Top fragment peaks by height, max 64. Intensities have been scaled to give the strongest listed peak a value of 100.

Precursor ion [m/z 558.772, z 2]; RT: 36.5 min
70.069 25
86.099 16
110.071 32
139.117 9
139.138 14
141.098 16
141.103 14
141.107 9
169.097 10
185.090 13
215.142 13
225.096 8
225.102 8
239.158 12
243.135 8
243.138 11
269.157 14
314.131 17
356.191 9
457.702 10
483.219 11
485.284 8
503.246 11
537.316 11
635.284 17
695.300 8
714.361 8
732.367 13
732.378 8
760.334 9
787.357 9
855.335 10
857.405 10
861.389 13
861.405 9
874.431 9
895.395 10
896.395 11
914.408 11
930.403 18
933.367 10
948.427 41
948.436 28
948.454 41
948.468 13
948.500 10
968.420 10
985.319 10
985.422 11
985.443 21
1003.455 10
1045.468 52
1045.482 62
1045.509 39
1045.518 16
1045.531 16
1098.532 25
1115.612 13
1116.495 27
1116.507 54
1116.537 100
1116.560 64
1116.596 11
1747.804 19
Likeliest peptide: APSETQFSHL, probability 99%
PTMs: none; Formula: C49H73N13O17; Calculated monoisotopic mass: 1115.5247 Da; Share of listed intensity explained: 22%; Source protein: Germinal center-associated signaling and motility protein (GCSAM, Q8N6F7); Position in protein: 169-178; Species: Homo sapiens; Residues the ladder does not order: T5-F7
Fragment assignments:
  269.157 y2
  356.191 y3
  732.367 y6
  861.405 y7
  948.436 y8
  1045.482 y9
  169.097 b2
  985.443 b9
  714.361 y6-H2O
  968.420 b9-NH3
  141.103 a2
  314.131 int PSE
  86.099 imm L/I
  110.071 imm H

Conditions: Organism: Homo sapiens. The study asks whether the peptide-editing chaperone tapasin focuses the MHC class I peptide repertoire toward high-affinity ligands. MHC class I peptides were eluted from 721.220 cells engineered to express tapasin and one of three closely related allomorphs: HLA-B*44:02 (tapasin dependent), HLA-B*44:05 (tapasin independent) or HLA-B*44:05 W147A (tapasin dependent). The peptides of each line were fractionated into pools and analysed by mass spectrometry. Sample conditions: strain: LCL 721.220; material: B-lymphoblast cell line; genotype: HLA-B*44:05 with tapasin; extract: MHC class I immunoaffinity purified peptides, acid eluted; fraction: 4. The samples were not digested with a protease. Instrument | TripleTOF 5600.